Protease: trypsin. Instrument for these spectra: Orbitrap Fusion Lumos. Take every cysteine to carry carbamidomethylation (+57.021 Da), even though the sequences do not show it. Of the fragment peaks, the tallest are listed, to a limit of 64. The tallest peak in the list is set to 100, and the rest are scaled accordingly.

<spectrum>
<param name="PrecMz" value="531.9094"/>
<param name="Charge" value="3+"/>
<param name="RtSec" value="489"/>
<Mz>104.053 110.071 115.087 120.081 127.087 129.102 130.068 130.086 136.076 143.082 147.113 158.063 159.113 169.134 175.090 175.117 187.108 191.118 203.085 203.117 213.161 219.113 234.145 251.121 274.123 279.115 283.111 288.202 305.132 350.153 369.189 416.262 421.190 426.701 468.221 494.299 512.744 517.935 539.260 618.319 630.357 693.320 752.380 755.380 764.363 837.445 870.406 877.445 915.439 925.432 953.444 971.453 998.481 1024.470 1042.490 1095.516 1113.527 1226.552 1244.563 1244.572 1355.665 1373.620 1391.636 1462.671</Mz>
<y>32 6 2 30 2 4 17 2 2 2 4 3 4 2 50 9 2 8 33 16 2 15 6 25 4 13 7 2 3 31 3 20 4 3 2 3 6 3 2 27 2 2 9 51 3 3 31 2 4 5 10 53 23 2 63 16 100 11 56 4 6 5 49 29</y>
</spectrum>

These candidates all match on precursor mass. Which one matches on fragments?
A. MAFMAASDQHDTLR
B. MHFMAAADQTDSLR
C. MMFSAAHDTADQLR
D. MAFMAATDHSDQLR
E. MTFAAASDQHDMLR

D
Matched b and y ions: 10 for A, 3 for B, 4 for C, 14 for D and 3 for E.

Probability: 99%
Marked peaks: 175.117: y1 | 288.202: y2 | 416.262: y3 | 618.319: y5 | 755.380: y6 | 870.406: y7 | 971.453: y8 | 1042.490: y9 | 1113.527: y10 | 1244.572: y11 | 1391.636: y12 | 1462.671: y13 | 203.085: b2 | 350.153: b3 | 369.189: y6-H2O++ | 426.701: y7-H2O++ | 953.444: y8-H2O | 512.744: y9-H2O++ | 1095.516: y10-H2O | 1226.552: y11-H2O | 1373.620: y12-H2O | 175.090: a2 | 115.087: int(AA-CO) | 143.082: int(AA) | 191.118: int(AF-CO) | 219.113: int(AF) | 251.121: int(FM-CO) | 274.123: int(MAA) | 279.115: int(FM) | 421.190: int(AFMA) | 104.053: M immonium | 110.071: H immonium | 120.081: F immonium